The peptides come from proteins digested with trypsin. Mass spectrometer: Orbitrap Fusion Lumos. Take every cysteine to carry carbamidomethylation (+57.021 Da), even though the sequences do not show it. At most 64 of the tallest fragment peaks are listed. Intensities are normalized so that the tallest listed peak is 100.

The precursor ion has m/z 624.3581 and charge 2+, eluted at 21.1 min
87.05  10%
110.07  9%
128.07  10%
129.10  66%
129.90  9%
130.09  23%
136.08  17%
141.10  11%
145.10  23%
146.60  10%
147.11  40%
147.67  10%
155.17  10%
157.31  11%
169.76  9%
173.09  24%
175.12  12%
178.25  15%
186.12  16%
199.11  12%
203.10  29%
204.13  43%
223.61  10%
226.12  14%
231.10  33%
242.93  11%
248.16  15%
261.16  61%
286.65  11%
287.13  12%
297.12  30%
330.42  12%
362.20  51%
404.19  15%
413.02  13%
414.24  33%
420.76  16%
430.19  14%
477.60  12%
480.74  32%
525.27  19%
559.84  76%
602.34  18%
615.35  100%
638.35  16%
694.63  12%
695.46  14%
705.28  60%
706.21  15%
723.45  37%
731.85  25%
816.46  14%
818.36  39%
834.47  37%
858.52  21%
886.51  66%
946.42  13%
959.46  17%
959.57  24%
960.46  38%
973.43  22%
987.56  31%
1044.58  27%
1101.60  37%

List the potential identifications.
1. EKRPVLYTGGK (confidence 99%)

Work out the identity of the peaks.
129.10 -> y1-H2O; 130.09 -> y1-NH3; 136.08 -> immonium Y; 147.11 -> y1; 186.12 -> y2-H2O; 204.13 -> y2; 261.16 -> y3; 362.20 -> y4; 414.24 -> b3; 525.27 -> y5; 559.84 -> y10^2; 615.35 -> parent-H2O^2; 638.35 -> y6; 695.46 -> a6; 723.45 -> b6; 816.46 -> y8-H2O; 834.47 -> y8; 858.52 -> a7; 886.51 -> b7; 959.57 -> a8; 987.56 -> b8; 1044.58 -> b9; 1101.60 -> b10

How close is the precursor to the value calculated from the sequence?
Since the calculated m/z is 624.3590, the error works out to -1.4 ppm.

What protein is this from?
Peptidase (CTM50_07805, A0A246EVP6), residues 290 to 300; number of other genes with the same peptide: 12.